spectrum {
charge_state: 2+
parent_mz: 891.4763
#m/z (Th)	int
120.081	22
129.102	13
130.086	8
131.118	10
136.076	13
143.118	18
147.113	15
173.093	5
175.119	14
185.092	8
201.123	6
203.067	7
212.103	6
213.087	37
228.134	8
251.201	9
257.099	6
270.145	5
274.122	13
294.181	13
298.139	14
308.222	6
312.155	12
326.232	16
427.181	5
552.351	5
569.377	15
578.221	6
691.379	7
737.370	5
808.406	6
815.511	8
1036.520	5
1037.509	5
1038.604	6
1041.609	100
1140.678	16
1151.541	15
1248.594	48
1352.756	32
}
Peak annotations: imm(F) at 120.08 | y1 at 175.12 | int(PD-CO) at 185.09 | int(SL) at 201.12 | b2 at 203.07 | int(NP) at 212.10 | int(PD) at 213.09 | int(LN) at 228.13 | b3-H2O at 298.14 | int(PDV) at 312.16 | y5-NH3 at 552.35 | y5 at 569.38 | y7 at 815.51 | y9 at 1041.61 | y10 at 1140.68 | y12 at 1352.76
ID: DSLNPDVPEFVPLALR
Probability correct: 90%
Runners-up: n/a
Theoretical neutral mass: 1780.9359 Da
Precursor mass error: +1.2 ppm
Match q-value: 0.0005
Peptide ends: one end was not made by the enzyme

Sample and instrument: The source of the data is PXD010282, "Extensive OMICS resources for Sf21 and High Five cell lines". Organisms in this study: Spodoptera frugiperda and Trichoplusia ni. Sample conditions: strain: Sf21; material: cells; extract: tryptic peptides, high pH reversed-phase prefractionated; method: MaxQuant Andromeda peak list, HCD FTMS. Cleavage enzyme: trypsin. Fragment m/z values are singly charged equivalents where a charge could be assigned, and as recorded otherwise.